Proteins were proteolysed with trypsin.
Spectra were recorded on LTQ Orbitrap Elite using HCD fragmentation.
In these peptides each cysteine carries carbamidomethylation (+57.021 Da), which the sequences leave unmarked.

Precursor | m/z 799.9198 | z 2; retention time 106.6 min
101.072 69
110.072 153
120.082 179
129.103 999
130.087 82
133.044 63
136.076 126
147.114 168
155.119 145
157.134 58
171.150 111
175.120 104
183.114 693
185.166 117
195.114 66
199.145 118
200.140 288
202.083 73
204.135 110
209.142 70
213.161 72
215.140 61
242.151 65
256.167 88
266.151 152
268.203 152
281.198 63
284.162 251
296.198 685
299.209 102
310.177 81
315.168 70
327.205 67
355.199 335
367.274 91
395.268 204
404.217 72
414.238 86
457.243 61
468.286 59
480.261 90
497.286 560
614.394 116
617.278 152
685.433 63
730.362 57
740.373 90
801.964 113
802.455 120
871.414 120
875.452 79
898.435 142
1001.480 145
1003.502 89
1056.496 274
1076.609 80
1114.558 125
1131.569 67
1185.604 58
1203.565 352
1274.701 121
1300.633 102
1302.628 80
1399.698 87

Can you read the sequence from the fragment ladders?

A precursor at m/z 799.9198 with charge 2+ means a neutral mass of 1597.825 Da.

y series, read from the C-terminus, starting from water plus a proton (19.018):
y1 147.114: +128.096 = K
y2 310.177: +163.063 = Y
y3 457.243: +147.066 = F
y4 617.278: +160.035 = C(+57.02)
y5 730.362: +113.084 = L/I
y(n) 1001.480: +271.118 = maybe D + R; order not shown
y(n) 1114.558: +113.078 = L/I
y(n) 1185.604: +71.046 = A
y(n) 1300.633: +115.029 = D
y(n) 1399.698: +99.065 = V
From the end of the y ladder to the whole peptide (MH+): 199.13 = maybe A + K; order not shown

From a start of one proton (1.007), the b ions read from the N-terminal end:
b2 200.140: +199.133 = maybe A + K; order not shown
b3 299.209: +99.069 = V
b4 414.238: +115.029 = D

That gives <gap 199.133>VDAL<gap 271.118>LCFYK; these steps do not settle the rest. L is written for L/I.

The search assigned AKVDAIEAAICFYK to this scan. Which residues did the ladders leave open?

AK weighs 199.132, for the gap of 199.133.
EAA weighs 271.117, for the gap of 271.118.
Whole peptide: calculated 1597.817 Da, measured 1597.825.

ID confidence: 99%
Marked peaks:
147.11: y1+
310.18: y2+
457.24: y3+
617.28: y4+
730.36: y5+
1001.48: y8+
1114.56: y9+
1185.60: y10+
1300.63: y11+
1399.70: y12+
200.14: b2+
299.21: b3+
414.24: b4+
129.10: y1-H2O+
130.09: y1-NH3+
183.11: b2-NH3+
281.20: b3-H2O+
355.20: b7-H2O++
256.17: internal AAI
120.08: immonium F
133.04: immonium C(cam)
136.08: immonium Y